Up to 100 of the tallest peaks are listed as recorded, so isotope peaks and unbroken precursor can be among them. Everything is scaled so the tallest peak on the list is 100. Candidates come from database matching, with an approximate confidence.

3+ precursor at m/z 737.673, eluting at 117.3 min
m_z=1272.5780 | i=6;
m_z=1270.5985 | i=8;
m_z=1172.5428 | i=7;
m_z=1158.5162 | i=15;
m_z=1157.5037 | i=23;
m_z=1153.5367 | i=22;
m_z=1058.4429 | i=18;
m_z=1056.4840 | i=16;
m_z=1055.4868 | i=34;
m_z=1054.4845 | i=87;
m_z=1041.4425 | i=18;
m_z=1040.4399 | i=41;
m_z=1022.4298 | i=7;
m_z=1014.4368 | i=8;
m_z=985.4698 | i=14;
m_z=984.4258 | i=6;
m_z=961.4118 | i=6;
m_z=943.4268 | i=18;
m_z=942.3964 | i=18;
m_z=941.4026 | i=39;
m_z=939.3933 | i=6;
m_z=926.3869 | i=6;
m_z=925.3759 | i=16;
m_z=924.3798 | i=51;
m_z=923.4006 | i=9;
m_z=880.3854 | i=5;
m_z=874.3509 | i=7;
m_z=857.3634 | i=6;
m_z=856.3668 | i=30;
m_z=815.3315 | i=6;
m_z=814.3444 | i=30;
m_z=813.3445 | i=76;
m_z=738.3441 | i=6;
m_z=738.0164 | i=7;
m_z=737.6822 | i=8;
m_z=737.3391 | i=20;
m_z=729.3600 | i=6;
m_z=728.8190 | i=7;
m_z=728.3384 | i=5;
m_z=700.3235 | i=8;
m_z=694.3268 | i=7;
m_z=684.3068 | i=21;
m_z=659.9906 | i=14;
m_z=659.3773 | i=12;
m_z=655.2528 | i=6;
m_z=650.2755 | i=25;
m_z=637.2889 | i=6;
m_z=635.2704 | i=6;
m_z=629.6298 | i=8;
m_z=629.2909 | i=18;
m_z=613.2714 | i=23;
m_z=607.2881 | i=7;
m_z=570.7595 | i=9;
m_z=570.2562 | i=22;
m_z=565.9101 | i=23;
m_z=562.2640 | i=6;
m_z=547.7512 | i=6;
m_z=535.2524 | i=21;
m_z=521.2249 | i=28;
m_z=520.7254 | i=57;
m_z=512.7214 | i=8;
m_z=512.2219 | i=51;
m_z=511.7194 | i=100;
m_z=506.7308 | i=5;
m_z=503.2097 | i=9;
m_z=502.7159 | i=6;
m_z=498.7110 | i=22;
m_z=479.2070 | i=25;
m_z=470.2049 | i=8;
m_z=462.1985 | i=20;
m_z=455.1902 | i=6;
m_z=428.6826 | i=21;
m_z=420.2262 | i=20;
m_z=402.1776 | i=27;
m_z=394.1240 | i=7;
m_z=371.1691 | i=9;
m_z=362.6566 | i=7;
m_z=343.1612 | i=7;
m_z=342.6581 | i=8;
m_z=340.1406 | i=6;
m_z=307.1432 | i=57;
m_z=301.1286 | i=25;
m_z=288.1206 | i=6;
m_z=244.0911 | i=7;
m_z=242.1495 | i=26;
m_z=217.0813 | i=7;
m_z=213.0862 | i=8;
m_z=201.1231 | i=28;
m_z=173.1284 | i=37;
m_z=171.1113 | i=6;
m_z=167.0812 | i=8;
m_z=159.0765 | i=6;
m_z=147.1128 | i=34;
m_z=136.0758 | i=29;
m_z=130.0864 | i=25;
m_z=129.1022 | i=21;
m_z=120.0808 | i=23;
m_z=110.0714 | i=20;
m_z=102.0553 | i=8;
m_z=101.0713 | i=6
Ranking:
* HYTPNAGDTTVLQYDDIC(cam)K | almost certain, 99%
PTMs: carbamidomethylation on C18 | Chemical formula: C95H143N25O34S | Neutral mass: 2209.997 Da | Order not shown by the fragments: H1-Y2, P4-N5
Peaks accounted for:
m/z 147.1128: y1
m/z 307.1432: y2
m/z 420.2262: y3
m/z 535.2524: y4
m/z 650.2755: y5
m/z 813.3445: y6
m/z 941.4026: y7
m/z 1054.4845: y8
m/z 1153.5367: y9
m/z 301.1286: b2
m/z 402.1776: b3
m/z 613.2714: b5
m/z 684.3068: b6
m/z 342.6581: b6++
m/z 371.1691: b7++
m/z 856.3668: b8
m/z 428.6826: b8++
m/z 479.2070: b9++
m/z 1058.4429: b10
m/z 1157.5037: b11
m/z 1270.5985: b12
m/z 129.1022: y1-H2O
m/z 130.0864: y1-NH3
m/z 923.4006: y7-H2O
m/z 924.3798: y7-NH3
m/z 462.1985: y7-H2O++
m/z 362.6566: b7-NH3++
m/z 939.3933: b9-H2O
m/z 470.2049: b9-H2O++
m/z 1040.4399: b10-H2O
m/z 520.7254: b10-H2O++
m/z 570.2562: b11-H2O++
m/z 173.1284: int(TV-CO)
m/z 201.1231: int(TV)
m/z 217.0813: int(DT)
m/z 242.1495: int(LQ)
m/z 244.0911: int(AGD)
m/z 394.1240: int(YDD)
m/z 455.1902: int(PNAGD)
m/z 101.0713: immonium Q
m/z 110.0714: immonium H
m/z 136.0758: immonium Y
m/z 343.1612: b6++ isotope
m/z 521.2249: b10-H2O++ isotope
m/z 570.7595: b11-H2O++ isotope
m/z 814.3444: y6 isotope
m/z 857.3634: b8 isotope
m/z 925.3759: y7-NH3 isotope
m/z 926.3869: y7-NH3 2nd isotope
m/z 1041.4425: b10-H2O isotope
m/z 1055.4868: y8 isotope
m/z 1056.4840: y8 2nd isotope
m/z 1158.5162: b11 isotope

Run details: Sampled organism(s): Homo sapiens. Fragmentation | HCD.